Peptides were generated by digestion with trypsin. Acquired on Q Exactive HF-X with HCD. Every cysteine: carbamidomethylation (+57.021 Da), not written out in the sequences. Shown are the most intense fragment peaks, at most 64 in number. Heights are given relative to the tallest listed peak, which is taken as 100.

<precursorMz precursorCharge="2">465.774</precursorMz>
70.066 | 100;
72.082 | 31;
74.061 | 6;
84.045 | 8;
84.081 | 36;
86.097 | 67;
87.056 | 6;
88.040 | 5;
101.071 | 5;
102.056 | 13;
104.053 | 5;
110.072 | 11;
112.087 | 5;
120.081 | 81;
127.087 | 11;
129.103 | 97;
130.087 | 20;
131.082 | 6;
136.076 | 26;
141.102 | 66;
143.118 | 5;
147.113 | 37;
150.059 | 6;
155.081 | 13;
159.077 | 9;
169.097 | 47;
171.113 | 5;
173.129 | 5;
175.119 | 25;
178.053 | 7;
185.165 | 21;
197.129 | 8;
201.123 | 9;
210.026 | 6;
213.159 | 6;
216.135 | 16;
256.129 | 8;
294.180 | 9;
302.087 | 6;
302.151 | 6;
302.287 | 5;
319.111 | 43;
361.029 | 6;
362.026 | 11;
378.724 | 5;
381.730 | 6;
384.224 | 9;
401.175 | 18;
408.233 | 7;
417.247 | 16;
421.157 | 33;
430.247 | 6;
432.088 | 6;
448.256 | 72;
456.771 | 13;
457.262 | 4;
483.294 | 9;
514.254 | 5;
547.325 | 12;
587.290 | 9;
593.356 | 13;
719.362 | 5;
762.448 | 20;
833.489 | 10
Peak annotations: {"147.113": "y1", "294.180": "y2", "448.256": "y4", "547.325": "y5", "762.448": "y7", "381.730": "y7 2+", "833.489": "y8", "417.247": "y8 2+", "169.097": "b2", "256.129": "b3", "384.224": "b4", "483.294": "b5", "129.103": "y1-H2O", "130.087": "y1-NH3", "430.247": "y4-H2O", "141.102": "a2", "456.771": "prec-H2O 2+", "457.262": "prec-NH3 2+", "127.087": "internal PG-CO", "131.082": "internal AS-CO", "155.081": "internal PG", "159.077": "internal AS", "197.129": "internal VP", "216.135": "internal SK", "302.151": "internal PGF", "70.066": "imm P", "72.082": "imm V", "84.081": "imm K-NH3", "120.081": "imm F"}
Best match: PASKVPGFK (prob. 0.99)
Mods: none
Molecular formula: C44H71N11O11
Calculated mass: 929.5335 Da
Cleavage: one end was not made by the enzyme
Residues whose order the peaks leave open: P6-G7